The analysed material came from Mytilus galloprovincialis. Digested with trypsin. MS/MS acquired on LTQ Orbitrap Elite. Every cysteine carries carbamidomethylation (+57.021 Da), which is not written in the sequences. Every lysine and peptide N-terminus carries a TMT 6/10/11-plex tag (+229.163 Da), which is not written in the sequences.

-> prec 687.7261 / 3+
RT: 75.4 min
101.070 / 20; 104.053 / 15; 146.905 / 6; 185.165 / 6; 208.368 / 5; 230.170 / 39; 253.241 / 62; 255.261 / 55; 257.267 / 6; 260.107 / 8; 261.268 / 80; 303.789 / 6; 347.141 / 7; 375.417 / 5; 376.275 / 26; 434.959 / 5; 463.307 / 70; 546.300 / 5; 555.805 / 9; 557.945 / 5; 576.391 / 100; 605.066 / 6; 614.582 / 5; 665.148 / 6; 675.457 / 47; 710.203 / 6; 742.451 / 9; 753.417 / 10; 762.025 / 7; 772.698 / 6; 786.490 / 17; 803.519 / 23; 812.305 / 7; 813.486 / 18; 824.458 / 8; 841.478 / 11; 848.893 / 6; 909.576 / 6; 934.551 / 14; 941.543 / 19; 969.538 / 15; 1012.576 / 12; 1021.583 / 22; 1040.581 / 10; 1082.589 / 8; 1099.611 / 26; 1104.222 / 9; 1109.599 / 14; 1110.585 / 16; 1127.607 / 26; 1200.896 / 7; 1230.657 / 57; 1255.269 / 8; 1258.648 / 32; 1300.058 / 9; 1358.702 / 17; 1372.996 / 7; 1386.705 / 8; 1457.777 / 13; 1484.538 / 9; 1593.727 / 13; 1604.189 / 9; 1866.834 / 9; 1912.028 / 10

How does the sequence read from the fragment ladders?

Converting the precursor at m/z 687.7261 (3+) to neutral mass gives 2060.156 Da.

The y series is read from the C-terminus and starts from water plus a proton (19.018):
y1 376.275: +357.257 = K(+229.16)
y2 463.307: +87.032 = S
y3 576.391: +113.084 = L/I
y4 675.457: +99.066 = V
y5 803.519: +128.062 = Q
y6 934.551: +131.032 = M
y7 1021.583: +87.032 = S
What is left from the last y ion to MH+: 1039.58 = an unresolved gap

For the b series, read from the N-terminus and start from a proton (1.007):
b? 841.478: +840.471 = an unresolved gap
b? 969.538: +128.060 = Q
b? 1040.581: +71.043 = A
b? 1127.607: +87.026 = S
b? 1258.648: +131.041 = M
b? 1386.705: +128.057 = Q

Partial sequence: [840.471]QASMQVLSK. Each L may be isoleucine.

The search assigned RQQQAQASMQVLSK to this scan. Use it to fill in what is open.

- (+229.16)-RQQQA: calculated 840.477, observed 840.471
Total: 2060.157 Da calculated, 2060.156 Da from the precursor.

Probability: 99%
Ions assigned:
ion	m/z
imm(Q)	101.070
imm(M)	104.053
intact tag	230.170
internal MQ	260.107
y1	376.275
y2	463.307
b8-NH3++	555.805
y3	576.391
y4	675.457
b4-NH3	753.417
y5-NH3	786.490
y5	803.519
a5	813.486
b5-NH3	824.458
b5	841.478
y6	934.551
a6	941.543
b6	969.538
a7	1012.576
y7	1021.583
b7	1040.581
a8	1099.611
b8-H2O	1109.599
b8-NH3	1110.585
b8	1127.607
a9	1230.657
b9	1258.648
a10	1358.702
b10	1386.705